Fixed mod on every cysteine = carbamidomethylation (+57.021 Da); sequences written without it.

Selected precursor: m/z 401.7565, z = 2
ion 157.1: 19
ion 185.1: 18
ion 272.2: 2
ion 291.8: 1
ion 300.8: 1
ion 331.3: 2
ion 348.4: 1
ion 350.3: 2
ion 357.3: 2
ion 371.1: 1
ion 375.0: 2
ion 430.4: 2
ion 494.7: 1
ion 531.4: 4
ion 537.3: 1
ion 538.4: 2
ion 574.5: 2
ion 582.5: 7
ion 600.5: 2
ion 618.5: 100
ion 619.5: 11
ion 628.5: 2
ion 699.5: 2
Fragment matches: y3 +LAK (331.3) | y4 +V (430.4) | y5 +T (531.4) | y6 +S (618.5) | b2 +AI (185.1) | y7-H2O++ (357.3) | a2 (157.1) | y6 isotope (619.5)
Top hit: AISTVLAK
Confidence: very high, 99%
Also possible: none close
Modifications: none
Chemical formula: C36H67N9O11
Calculated mass: 801.4960 Da
Error: +3.0 ppm
Cleavages seen: 4 of 7
Protein match: Elongation factor Tu (tuf, Q600B6)
Position in protein: 37-44
Measured neutral mass: 801.498 Da
Stretches of unproven order: A1-I2, L6-K8

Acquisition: Species in the dataset: Mesomycoplasma hyopneumoniae 232 and Mycoplasma feriruminatoris. The protease here was trypsin. Instrument and fragmentation method: LTQ Orbitrap Velos, CID. Fragment tolerance: 0.5 m/z.